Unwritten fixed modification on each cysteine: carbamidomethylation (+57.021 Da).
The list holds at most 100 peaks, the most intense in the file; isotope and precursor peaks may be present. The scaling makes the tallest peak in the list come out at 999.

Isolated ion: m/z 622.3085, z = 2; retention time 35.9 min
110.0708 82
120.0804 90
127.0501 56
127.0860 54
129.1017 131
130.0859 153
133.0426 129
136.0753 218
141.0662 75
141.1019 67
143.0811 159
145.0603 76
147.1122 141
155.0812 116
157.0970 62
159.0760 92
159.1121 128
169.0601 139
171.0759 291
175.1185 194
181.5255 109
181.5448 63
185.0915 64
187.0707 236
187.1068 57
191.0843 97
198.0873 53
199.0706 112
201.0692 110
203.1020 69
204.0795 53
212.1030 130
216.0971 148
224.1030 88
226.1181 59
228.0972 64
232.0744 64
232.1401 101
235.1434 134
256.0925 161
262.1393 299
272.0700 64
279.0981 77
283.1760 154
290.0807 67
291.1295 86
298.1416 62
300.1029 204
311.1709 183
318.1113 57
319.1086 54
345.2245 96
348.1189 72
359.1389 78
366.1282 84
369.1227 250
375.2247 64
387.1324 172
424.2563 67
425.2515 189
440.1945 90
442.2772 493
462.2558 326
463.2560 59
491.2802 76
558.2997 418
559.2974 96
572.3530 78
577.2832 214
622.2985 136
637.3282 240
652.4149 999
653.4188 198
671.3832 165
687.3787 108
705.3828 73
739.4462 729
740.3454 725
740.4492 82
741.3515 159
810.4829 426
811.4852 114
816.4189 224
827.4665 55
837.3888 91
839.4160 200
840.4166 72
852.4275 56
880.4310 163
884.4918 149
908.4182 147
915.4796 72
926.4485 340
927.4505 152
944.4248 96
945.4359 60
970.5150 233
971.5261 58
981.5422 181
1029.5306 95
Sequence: GSECASPLPGLR - 99%
Modifications: only the fixed ones
Cleavages seen: 8 of 11
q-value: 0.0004
Source protein: Latent-transforming growth factor beta-binding protein 4 (Ltbp4, Q8K4G1)
Order taken from the database: G1-S2, P7-L8, G10-L11
Ion assignments:
b2-H2O 127.0501
imm(C(cam)) 133.0426
b2 145.0603
y1 175.1185
b3-H2O 256.0925
internal-CAS 319.1086
y3 345.2245
y4-NH3 425.2515
y4 442.2772
y6 652.4149
y6 iso1 653.4188
y7 739.4462
y7 iso1 740.4492
y8 810.4829
y8 iso1 811.4852
y9 970.5150
y9 iso1 971.5261
Probable co-eluting peptide: EGMSVYDSLDK [z=2] - y1 147.1122, b2 187.0707, y2 262.1393, b3 318.1113, y3 375.2247, y4 462.2558, y5 577.2832, y6 740.3454, y7 839.4160, y8 926.4485

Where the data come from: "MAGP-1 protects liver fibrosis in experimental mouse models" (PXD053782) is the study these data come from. The sample is from Mus musculus. Sample conditions: material: liver extracellular matrix scaffold; genotype: wild type (Mfap2+/+ littermate); treatment: carbon tetrachloride (CCl4) injection; time: 8 weeks of CCl4; extract: decellularized insoluble matrix, in-solution digest. Proteolytic enzyme: trypsin. Instrument = LTQ Orbitrap Elite; fragmentation = HCD.